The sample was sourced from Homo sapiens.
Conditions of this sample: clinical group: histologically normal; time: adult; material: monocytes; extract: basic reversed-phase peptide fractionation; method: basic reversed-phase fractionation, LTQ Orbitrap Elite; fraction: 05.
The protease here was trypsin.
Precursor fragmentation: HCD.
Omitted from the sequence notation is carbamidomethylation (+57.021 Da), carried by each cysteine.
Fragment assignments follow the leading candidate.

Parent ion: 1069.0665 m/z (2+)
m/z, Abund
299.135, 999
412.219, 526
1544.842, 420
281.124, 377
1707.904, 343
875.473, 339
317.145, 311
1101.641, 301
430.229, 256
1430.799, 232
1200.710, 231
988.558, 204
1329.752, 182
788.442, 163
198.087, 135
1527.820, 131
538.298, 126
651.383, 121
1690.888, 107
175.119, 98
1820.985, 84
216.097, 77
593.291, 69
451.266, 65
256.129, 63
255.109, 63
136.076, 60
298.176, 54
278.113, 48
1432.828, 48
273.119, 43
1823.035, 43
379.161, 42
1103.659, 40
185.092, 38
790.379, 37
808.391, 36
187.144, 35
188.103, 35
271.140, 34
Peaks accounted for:
299.135 → b(3)-H2O+
412.219 → b(4)-H2O+
1544.842 → y(13)+
1707.904 → y(14)+
875.473 → y(7)+
317.145 → b(3)+
1101.641 → y(9)+
430.229 → b(4)+
1430.799 → y(12)+
1200.710 → y(10)+
988.558 → y(8)+
1329.752 → y(11)+
788.442 → y(6)+
198.087 → b(2)-H2O+
1527.820 → y(13)-NH3+
538.298 → y(4)+
651.383 → y(5)+
1690.888 → y(14)-NH3+
175.119 → y(1)+
1820.985 → y(15)+
216.097 → b(2)+
593.291 → b(5)+
451.266 → y(3)+
136.076 → imm. Y
278.113 → internal YN
379.161 → internal YNT
790.379 → b(7)-H2O+
188.103 → a(2)+
Leading candidate: (carb)-ATTLYNTEVLLSHLSYLR - 0.99
Chemical formula: C96H153N25O30 | Share of listed intensity explained: 87% | Cleavages seen: 15 of 17 | Protein match: Friend leukemia integration 1 transcription factor (FLI1, Q01543) | Taxon: Homo sapiens | Precursor neutral mass: 2136.118 Da | Residues whose order the peaks leave open: A1-T2, Y16-L17